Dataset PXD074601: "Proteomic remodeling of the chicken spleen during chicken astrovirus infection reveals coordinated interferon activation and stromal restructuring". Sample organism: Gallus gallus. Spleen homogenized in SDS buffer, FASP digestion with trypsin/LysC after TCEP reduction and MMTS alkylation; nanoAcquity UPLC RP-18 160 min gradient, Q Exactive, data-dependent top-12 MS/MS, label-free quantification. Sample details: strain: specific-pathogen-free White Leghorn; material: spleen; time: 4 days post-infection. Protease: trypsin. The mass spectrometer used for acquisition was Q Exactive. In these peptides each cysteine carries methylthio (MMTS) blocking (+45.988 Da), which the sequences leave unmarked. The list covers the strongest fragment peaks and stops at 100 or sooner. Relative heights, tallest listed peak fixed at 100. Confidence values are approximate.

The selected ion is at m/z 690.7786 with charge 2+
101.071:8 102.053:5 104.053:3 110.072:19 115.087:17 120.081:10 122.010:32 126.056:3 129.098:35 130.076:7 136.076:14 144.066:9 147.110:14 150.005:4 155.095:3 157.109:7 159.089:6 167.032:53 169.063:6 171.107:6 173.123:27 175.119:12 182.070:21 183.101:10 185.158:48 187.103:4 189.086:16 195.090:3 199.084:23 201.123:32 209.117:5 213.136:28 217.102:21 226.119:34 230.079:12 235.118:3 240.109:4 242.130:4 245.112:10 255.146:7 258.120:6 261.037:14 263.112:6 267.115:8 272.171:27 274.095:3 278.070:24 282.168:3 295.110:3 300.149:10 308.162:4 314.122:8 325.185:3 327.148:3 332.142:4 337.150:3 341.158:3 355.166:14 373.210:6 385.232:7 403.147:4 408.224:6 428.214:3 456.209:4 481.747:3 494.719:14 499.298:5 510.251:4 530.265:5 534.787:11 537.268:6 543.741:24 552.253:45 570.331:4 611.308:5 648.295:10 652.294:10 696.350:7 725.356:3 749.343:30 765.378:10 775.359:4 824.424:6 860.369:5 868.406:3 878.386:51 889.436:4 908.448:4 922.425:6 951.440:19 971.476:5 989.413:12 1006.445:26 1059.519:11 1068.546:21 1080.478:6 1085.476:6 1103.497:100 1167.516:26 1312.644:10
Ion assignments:
mz,ion
175.119,y1
272.171,y2
499.298,y4
648.295,y5
749.343,y6
878.386,y7
1006.445,y8
1103.497,y9
552.253,y9 2+
157.109,y1-H2O
255.146,y2-NH3
860.369,y7-H2O
989.413,y8-NH3
494.719,y8-H2O 2+
1085.476,y9-H2O
543.741,y9-NH3 2+
261.037,b2-NH3
122.010,a1
325.185,internal NLP
456.209,internal PQET
101.071,immonium Q
Leading candidate: CQPQETCNLPR (0.99)
PTMs: only the fixed ones
Calculated mass: 1379.5454 Da
Precursor error: -2.0 ppm
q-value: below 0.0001
Source protein: Fatty acid synthase (FASN, P12276)
Residues: 411-421
Neutral mass: 1379.543 Da
Probable co-eluting peptide: VLSEGEIDENFK (2+, m/z 690.34): y3 408.224, y4 537.268, y5 652.294, y6 765.378, y8 951.440, y9 1080.478, y10 1167.516